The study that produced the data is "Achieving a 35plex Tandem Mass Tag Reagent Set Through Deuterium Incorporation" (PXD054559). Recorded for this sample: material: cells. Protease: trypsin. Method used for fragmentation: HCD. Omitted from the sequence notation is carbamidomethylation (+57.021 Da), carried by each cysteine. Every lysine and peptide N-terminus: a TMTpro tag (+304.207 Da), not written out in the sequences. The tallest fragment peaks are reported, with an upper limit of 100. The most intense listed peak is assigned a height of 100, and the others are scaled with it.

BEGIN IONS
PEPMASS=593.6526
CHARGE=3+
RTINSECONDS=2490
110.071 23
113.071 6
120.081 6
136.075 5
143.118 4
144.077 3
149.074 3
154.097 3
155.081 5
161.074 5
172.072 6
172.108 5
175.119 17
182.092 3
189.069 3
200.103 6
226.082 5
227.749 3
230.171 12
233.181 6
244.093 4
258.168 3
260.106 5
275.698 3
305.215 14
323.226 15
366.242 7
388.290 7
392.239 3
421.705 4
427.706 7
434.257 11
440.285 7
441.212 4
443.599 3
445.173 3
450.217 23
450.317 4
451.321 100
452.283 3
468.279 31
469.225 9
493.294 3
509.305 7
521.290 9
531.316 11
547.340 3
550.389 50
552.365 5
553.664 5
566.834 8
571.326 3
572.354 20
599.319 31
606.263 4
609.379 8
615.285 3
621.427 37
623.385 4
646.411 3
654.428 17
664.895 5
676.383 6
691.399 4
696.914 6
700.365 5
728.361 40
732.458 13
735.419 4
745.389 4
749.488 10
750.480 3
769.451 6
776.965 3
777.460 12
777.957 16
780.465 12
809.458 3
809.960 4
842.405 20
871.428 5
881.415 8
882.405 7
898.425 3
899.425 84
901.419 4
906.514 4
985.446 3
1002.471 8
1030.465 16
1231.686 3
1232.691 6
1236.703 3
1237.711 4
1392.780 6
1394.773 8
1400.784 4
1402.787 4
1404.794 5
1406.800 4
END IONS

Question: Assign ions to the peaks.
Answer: y1+ at 451.321 | y2+ at 550.389 | y2++ at 275.698 | y3+ at 621.427 | y4+ at 749.488 | b1+ at 468.279 | b2+ at 599.319 | b3+ at 728.361 | b4+ at 842.405 | b5+ at 899.425 | b6+ at 1030.465 | y4-NH3+ at 732.458 | b5-H2O+ at 881.415 | b5-NH3+ at 882.405 | a1+ at 440.285 | a2+ at 571.326 | a3+ at 700.365 | a5+ at 871.428 | a6+ at 1002.471 | internal NG-CO at 144.077 | internal GM-CO at 161.074 | internal NG at 172.072 | internal QA-CO at 172.108 | internal GM at 189.069 | internal QA at 200.103 | internal EN-H2O at 226.082 | internal EN at 244.093 | internal MQ at 260.106 | Imm-Y at 136.075 | cleaved tag at 305.215

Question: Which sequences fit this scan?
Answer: YMENGMQAVK (0.99)

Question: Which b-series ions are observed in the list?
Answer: b1, b2, b3, b4, b5 and b6.

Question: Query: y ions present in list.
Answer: y1, y2, y3 and y4.

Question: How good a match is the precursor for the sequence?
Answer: The theoretical value, m/z 593.6523, yields a relative error of +0.4 ppm.

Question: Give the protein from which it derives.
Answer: E3 SUMO-protein ligase CBX4 (CBX4, O00257), residues 269 to 278.